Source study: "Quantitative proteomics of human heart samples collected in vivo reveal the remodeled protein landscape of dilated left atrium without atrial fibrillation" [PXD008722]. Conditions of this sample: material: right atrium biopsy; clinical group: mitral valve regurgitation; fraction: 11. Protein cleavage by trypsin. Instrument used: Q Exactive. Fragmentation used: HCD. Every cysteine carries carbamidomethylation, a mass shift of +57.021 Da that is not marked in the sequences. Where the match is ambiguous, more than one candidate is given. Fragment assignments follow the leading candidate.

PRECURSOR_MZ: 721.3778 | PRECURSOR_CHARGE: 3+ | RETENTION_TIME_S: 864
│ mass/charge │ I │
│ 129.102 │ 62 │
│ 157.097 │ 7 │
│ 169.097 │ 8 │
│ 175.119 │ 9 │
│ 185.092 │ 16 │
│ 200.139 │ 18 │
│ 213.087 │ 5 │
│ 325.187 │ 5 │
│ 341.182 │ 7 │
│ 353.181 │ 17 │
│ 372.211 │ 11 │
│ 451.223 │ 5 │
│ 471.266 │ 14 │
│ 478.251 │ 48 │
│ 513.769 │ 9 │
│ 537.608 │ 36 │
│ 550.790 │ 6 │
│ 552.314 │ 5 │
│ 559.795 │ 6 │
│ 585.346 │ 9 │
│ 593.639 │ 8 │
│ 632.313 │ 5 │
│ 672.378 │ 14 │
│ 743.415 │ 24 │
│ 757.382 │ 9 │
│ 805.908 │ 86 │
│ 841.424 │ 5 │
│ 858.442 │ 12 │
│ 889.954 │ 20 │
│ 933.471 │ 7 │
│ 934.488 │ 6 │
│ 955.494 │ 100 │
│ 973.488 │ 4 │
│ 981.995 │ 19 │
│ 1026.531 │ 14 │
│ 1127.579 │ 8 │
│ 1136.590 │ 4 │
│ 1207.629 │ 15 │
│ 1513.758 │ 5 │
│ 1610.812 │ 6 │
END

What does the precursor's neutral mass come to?
2161.112 Da, obtained as 3 × (m/z − 1.00728).

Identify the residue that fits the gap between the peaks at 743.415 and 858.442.
Gap: 115.027 | Match: aspartate (D) | Residue mass: 115.027

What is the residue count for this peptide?
A total of 22 residues.

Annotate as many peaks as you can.
157.10  int PS-CO
169.10  int PA
175.12  y1+
185.09  int PS
200.14  b2+
213.09  int PD
325.19  b7++
353.18  int PSPA
372.21  y7++
478.25  y9++
513.77  y10++
552.31  b6+
559.80  b12-H2O++
585.35  y5+
672.38  y6+
743.42  y7+
757.38  y15++
805.91  y16++
841.42  y17++
858.44  y8+
889.95  y18++
933.47  y19++
955.49  y9+
973.49  y20-NH3++
982.00  y20++
1026.53  y10+
1127.58  y11+
1136.59  b12+
1207.63  b13+
1513.76  y15+
1610.81  y16+

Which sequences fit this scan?
1) AKPSPAPPSTTTAPDASGPQKR | 0.99

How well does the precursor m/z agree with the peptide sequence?
Against the calculated m/z of 721.3782, the error is -0.5 ppm.

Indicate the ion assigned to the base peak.
Identity of m/z 955.494: y9+ - the last 9 residues (PDASGPQKR), charge 1+.